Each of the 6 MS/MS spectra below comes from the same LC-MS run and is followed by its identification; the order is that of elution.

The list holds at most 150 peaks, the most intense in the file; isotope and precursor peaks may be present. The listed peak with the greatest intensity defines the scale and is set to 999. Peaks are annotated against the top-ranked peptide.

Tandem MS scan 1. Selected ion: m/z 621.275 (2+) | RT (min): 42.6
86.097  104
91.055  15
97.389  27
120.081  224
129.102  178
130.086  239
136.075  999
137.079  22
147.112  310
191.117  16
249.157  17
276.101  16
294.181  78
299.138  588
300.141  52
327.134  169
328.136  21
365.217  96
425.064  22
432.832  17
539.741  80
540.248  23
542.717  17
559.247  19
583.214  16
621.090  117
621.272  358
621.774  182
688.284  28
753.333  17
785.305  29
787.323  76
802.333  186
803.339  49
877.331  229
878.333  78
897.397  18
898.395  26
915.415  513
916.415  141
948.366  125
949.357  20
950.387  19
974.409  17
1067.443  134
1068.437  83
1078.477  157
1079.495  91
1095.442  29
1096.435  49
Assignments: 147.112 y1, 294.181 y2, 365.217 y3, 559.247 y5, 688.284 y6, 802.333 y7, 915.415 y8, 1078.477 y9, 539.741 y9++, 327.134 b2, 877.331 b7, 948.366 b8, 1095.442 b9, 129.102 y1-H2O, 130.086 y1-NH3, 785.305 y7-NH3, 897.397 y8-H2O, 898.395 y8-NH3, 299.138 a2, 1067.443 a9, 621.272 parent++, 86.097 imm. L/I, 120.081 imm. F, 136.075 imm. Y, 137.079 imm. Y isotope, 300.141 a2 isotope, 328.136 b2 isotope, 540.248 y9++ isotope, 621.774 parent++ isotope, 803.339 y7 isotope, 878.333 b7 isotope, 916.415 y8 isotope
Leading candidate: YYLNEGDAFK plus a sodium ion in place of a proton (+21.982 Da), site not determined [90%]

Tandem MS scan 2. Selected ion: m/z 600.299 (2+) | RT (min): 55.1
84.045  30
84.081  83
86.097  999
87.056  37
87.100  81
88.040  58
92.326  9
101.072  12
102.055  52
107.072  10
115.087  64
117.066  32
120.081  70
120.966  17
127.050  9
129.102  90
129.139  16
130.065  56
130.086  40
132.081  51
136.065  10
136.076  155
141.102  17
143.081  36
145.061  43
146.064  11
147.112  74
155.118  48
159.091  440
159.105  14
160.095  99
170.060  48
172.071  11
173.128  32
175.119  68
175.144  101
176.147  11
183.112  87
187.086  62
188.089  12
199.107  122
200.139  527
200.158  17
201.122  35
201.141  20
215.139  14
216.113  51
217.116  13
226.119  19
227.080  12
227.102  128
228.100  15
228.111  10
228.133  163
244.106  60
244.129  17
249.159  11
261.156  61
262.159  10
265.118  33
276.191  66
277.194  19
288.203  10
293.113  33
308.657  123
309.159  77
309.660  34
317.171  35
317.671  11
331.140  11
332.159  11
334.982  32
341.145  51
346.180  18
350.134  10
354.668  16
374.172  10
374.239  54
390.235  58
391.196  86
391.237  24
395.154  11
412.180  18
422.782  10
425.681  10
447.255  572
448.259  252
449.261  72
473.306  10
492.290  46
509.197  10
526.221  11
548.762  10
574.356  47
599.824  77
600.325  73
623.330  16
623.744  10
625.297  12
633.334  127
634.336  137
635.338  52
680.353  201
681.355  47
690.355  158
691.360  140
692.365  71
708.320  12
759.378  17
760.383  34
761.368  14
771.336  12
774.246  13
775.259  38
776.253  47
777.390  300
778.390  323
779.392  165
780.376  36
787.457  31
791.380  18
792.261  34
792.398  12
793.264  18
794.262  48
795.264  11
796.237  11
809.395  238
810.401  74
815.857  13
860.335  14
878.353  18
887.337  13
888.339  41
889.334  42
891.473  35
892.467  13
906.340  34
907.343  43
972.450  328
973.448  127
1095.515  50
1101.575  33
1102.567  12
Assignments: 175.119 y1, 288.203 y2, 492.290 y4, 623.330 y5, 680.353 y6, 809.395 y7, 972.450 y8, 228.133 b2, 391.196 b3, 791.380 y7-H2O, 374.172 b3-NH3, 87.056 a1, 200.139 a2, 350.134 internal YEG, 84.045 imm. E-H2O, 86.097 imm. L/I, 102.055 imm. E, 120.081 imm. F, 136.076 imm. Y, 87.100 imm. L/I isotope, 201.141 a2 isotope, 681.355 y6 isotope, 810.401 y7 isotope, 973.448 y8 isotope
Leading candidate: NLYEGMGFIR [99%]
Intensity explained: 35% | Specificity: one end was not made by the enzyme

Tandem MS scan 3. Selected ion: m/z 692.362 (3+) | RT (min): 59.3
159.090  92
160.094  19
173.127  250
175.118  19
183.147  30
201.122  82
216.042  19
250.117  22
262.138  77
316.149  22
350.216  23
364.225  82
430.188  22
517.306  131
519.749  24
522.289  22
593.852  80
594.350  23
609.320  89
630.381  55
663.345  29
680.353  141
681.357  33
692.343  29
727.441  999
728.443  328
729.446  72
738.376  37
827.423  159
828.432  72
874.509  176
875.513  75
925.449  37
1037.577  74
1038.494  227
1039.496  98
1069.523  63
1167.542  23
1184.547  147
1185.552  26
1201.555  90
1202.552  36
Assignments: 175.118 y1, 517.306 y4, 727.441 y6, 364.225 y6++, 874.509 y7, 1037.577 y8, 350.216 b3, 738.376 b7, 1038.494 b9, 519.749 b9++, 1201.555 b10, 663.345 b6-H2O, 159.090 imm. W, 160.094 imm. W isotope, 728.443 y6 isotope, 729.446 y6 2nd isotope, 875.513 y7 isotope, 1039.496 b9 isotope, 1202.552 b10 isotope
Leading candidate: LVHTTEGWNYFPIQTLR [90%]
Intensity explained: 63% | Specificity: one end was not made by the enzyme

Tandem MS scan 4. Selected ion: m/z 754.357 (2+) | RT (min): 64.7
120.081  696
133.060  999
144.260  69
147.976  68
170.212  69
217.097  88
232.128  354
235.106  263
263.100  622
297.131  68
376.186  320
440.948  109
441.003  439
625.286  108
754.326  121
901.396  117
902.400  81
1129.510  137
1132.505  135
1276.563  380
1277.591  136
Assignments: 133.060 y1, 232.128 y2, 1132.505 y10, 263.100 b2, 376.186 b3, 1276.563 b11, 1129.510 b10-H2O, 235.106 a2, 120.081 imm. F
Leading candidate: FDLFEGTHSLEVN [85%]
Intensity explained: 73% | Specificity: one end was not made by the enzyme

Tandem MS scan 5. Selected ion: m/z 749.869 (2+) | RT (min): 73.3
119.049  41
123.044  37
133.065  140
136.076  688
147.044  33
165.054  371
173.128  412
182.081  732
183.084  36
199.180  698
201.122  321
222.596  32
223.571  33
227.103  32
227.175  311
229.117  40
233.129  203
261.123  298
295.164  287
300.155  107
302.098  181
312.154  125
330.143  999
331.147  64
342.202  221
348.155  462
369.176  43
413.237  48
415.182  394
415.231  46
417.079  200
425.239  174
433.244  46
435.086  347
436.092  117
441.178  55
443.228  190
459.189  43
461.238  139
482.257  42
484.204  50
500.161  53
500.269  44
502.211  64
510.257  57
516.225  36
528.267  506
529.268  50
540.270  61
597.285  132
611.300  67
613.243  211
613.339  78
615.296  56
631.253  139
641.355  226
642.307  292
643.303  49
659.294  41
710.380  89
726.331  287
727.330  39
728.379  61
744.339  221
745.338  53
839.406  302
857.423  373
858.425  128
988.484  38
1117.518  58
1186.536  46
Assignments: 182.081 y1, 295.164 y2, 642.307 y5, 227.175 b2, 342.202 b3, 413.237 b4, 528.267 b5, 641.355 b6, 728.379 b7, 857.423 b8, 510.257 b5-H2O, 839.406 b8-H2O, 199.180 a2, 500.269 a5, 173.128 internal LS-CO, 201.122 internal LS, 227.103 internal EP, 229.117 internal ID, 233.129 internal PY-CO, 261.123 internal PY, 300.155 internal IDA, 302.098 internal DAD, 330.143 internal PYS-H2O, 348.155 internal PYS, 415.182 internal IDAD, 461.238 internal PYSI, 136.076 imm. Y, 183.084 y1 isotope, 331.147 internal PYS-H2O isotope, 529.268 b5 isotope, 858.425 b8 isotope
Leading candidate: LIDADLSEPYSIY [99%]
Intensity explained: 69% | Specificity: one end was not made by the enzyme

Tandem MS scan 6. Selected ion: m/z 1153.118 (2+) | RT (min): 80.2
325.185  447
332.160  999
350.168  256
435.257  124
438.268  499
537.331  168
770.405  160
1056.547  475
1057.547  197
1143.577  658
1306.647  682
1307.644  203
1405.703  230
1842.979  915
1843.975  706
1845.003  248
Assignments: 1056.547 y9, 1143.577 y10, 1306.647 y11, 1405.703 y12, 1842.979 y16, 350.168 b3, 332.160 b3-H2O, 770.405 b7-NH3, 325.185 internal PIN, 438.268 internal IPIN, 537.331 internal PINLV, 1057.547 y9 isotope, 1307.644 y11 isotope, 1843.975 y16 isotope
Leading candidate: TTFIPINLVYSPEELVNVEK [90%]
Intensity explained: 95% | Specificity: one end was not made by the enzyme

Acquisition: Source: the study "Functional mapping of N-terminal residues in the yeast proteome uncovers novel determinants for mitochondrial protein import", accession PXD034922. The sample comes from Saccharomyces cerevisiae. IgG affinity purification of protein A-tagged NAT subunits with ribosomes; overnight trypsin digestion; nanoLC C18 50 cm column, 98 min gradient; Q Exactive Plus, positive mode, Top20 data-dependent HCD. Sample details: strain: BY4741; material: cells; genotype: MAK3-protein A tagged; treatment: bait Mak3p (NatC); extract: IgG affinity purification of translating ribosomes (sel-TRAP). The proteins were cleaved with trypsin. For these spectra the fragmentation method was HCD.